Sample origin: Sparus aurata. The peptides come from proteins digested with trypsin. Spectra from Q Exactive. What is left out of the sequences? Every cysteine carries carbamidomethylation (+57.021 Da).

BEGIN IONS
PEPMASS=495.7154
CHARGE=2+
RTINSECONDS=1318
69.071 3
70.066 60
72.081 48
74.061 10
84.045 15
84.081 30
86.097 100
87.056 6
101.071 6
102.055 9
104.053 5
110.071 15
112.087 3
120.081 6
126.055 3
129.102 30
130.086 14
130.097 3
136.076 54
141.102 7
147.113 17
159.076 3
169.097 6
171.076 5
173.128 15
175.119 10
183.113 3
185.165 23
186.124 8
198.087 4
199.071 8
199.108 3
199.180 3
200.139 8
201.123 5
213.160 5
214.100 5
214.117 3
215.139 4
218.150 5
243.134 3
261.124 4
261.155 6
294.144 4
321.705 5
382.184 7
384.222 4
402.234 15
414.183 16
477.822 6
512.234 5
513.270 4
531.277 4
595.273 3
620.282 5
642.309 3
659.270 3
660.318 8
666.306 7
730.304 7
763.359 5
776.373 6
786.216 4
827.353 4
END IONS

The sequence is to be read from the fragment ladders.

The precursor at m/z 495.7154 with charge 2+ has a neutral mass of 989.416 Da.

For the y series, read from the C-terminus and start from water plus a proton (19.018):
y1 147.113: +128.095 = K
y? 512.234: +365.121 = a gap of unknown composition
y? 659.270: +147.036 = M(+15.99)
y? 730.304: +71.034 = A
y? 827.353: +97.049 = P
Mass difference, last y ion to MH+: 163.07 = Y

Reading, N- to C-terminus: YPAM[Oxidation]{365.121}K (unresolved stretches are given as masses).

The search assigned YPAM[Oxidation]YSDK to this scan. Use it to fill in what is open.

YSD weighs 365.122, for the gap of 365.121.
Whole peptide: calculated 989.416 Da, measured 989.416.

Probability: 0.99
Identified fragments:
imm(P) 70.066
imm(K-NH3) 84.081
imm(M) 104.053
y1-H2O 129.102
y1-NH3 130.086
imm(Y) 136.076
y1 147.113
b2 261.124
y7-CH4SO++ 382.184
y7++ 414.183
y4 512.234
y5-CH4SO 595.273
y5 659.270
y6-CH4SO 666.306
y6 730.304
y7-CH4SO 763.359
y7 827.353